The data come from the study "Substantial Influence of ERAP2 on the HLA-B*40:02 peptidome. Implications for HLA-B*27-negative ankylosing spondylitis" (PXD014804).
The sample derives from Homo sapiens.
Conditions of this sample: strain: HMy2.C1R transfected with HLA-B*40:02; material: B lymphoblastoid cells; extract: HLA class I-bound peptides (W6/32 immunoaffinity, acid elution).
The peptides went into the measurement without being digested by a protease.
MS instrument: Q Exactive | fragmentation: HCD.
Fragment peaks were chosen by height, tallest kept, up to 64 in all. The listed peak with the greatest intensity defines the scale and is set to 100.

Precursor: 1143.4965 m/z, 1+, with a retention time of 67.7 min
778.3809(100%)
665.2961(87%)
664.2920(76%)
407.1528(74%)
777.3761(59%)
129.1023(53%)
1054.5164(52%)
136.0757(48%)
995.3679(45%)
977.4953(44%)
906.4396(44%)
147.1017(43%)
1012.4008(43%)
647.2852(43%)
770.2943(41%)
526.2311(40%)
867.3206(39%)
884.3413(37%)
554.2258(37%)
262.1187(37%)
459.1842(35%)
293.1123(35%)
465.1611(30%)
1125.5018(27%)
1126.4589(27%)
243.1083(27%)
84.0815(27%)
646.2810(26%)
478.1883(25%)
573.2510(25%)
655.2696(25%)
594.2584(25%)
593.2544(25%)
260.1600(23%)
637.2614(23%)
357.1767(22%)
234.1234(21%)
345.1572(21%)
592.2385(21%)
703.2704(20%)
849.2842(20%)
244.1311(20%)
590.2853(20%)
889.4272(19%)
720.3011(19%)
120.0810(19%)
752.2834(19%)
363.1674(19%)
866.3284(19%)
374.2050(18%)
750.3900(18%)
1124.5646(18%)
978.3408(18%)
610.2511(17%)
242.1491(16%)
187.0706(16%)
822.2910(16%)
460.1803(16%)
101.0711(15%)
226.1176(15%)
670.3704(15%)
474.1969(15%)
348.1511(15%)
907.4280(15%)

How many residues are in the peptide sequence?
The peptide is 9 residues long.

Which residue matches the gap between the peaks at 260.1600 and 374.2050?
Gap: 114.0450 | Match: asparagine (N) | Residue mass: 114.0429

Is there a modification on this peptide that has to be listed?
Modifications to report: none.

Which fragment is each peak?
y2+ +QL = 260.1600, y3+ +N = 374.2050, y5+ +TD = 590.2853, b2+ +YE = 293.1123, b3+ +N = 407.1528, b4+ +F = 554.2258, b5+ +T = 655.2696, b6+ +D = 770.2943, b7+ +N = 884.3413, b8+ +Q = 1012.4008, y2-H2O+ = 242.1491, y5-NH3+ = 573.2510, b5-H2O+ = 637.2614, b6-H2O+ = 752.2834, b7-H2O+ = 866.3284, b7-NH3+ = 867.3206, b8-NH3+ = 995.3679, a4+ = 526.2311, precursor-H2O+ = 1125.5018, precursor-NH3+ = 1126.4589, int. NFT-H2O = 345.1572, int. NFT = 363.1674, int. TDNQ = 459.1842, imm(Q) = 101.0711, imm(F) = 120.0810, imm(Y) = 136.0757

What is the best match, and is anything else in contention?
1. YENFTDNQL, 99%